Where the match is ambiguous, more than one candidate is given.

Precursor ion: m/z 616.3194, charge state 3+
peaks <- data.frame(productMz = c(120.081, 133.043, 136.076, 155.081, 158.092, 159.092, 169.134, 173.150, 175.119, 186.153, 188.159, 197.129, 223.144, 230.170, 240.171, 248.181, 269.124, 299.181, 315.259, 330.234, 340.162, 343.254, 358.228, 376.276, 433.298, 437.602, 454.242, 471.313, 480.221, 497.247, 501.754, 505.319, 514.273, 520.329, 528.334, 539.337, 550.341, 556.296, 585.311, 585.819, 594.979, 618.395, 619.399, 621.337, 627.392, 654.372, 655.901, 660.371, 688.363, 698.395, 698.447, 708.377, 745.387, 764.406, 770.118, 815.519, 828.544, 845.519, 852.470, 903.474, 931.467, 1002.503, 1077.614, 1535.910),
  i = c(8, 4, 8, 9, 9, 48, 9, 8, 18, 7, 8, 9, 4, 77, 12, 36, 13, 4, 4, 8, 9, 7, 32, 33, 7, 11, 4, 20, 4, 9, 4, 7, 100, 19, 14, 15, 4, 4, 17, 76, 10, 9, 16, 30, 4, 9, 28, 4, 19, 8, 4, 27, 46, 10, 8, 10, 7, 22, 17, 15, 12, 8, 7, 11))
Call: [TMT6plex]-QLGC[Carbamidomethyl]GWAM[Oxidation]LAPGNAR, strong, 90%
Modified residues: a TMT 6/10/11-plex tag on the N-terminus, carbamidomethylation on C4 and oxidation on M8; Error: +9.9 ppm; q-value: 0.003; Organism: Homo sapiens; Residues the ladder does not order: P11-A14
Assigned peaks: [(133.043, "immonium C(cam)"), (158.092, "y1-NH3"), (159.092, "immonium W"), (175.119, "y1"), (230.170, "intact tag"), (269.124, "int PGN"), (330.234, "a1"), (340.162, "int APGN"), (358.228, "b1"), (471.313, "b2"), (497.247, "y5-NH3"), (514.273, "y5"), (528.334, "b3"), (585.311, "y6"), (594.979, "precursor-CH4SO+++"), (660.371, "a4"), (688.363, "b4"), (698.395, "y7"), (745.387, "b5"), (852.470, "y9-CH4SO"), (903.474, "a6"), (931.467, "b6"), (1002.503, "b7")]

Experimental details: Biological source: Homo sapiens. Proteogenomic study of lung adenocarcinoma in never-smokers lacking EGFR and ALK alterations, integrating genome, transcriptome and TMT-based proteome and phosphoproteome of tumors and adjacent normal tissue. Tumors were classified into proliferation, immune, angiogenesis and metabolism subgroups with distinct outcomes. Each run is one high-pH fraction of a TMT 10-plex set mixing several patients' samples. Sample details: material: lung tissue; clinical group: never-smoker lung adenocarcinoma without EGFR or ALK alteration; extract: tryptic peptides, high-pH reversed-phase fraction, global proteome; fraction: 13. Protein cleavage by trypsin. Fragmentation by HCD; spectra measured on Q Exactive.